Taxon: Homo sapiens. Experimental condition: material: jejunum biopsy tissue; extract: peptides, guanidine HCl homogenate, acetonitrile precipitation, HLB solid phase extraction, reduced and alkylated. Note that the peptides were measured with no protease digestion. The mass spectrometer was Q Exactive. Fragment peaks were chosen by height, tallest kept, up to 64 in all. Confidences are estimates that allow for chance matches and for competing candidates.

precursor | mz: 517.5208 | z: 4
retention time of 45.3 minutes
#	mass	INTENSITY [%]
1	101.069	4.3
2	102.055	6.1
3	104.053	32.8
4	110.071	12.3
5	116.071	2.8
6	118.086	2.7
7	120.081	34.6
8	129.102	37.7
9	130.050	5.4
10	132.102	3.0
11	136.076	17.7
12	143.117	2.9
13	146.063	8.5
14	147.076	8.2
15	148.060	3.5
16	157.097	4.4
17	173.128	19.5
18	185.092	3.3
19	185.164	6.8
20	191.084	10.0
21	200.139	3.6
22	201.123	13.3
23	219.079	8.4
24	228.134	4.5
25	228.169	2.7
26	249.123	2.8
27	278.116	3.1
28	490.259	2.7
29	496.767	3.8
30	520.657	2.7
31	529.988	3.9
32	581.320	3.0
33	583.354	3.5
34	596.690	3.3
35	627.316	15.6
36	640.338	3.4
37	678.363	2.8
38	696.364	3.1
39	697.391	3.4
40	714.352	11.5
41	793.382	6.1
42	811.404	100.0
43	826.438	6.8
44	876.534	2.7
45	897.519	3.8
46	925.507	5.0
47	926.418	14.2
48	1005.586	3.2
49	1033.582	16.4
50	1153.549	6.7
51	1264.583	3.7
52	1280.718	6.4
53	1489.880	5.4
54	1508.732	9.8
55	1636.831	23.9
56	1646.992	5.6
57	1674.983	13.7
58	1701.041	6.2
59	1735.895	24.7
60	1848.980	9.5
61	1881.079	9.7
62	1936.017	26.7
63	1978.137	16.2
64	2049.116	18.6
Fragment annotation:
imm Q 101.07
imm M 104.05
imm H 110.07
PS-CO internal 157.10
SI-CO internal 173.13
PS internal 185.09
a2 191.08
NL-CO internal 200.14
SI internal 201.12
b2 219.08
NL internal 228.13
VK internal 228.17
y4 490.26
y5 627.32
PSHRIS internal 678.36
y6 714.35
y7-H2O 793.38
y7 811.40
y8 926.42
y10 1153.55
y11-NH3 1264.58
y13 1508.73
y14 1636.83
y15 1735.90
y16 1848.98
y17 1936.02
Potential peptides:
- MSIVKNLQNLDPSHRISD: 0.99
Mods: none; Chemical formula: C87H147N27O29S; Error: -1.8 ppm; Intensity explained: 56%; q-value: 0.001; Protein match: Cholecystokinin (CCK, P06307); Protein positions: 77-94; Taxon: Homo sapiens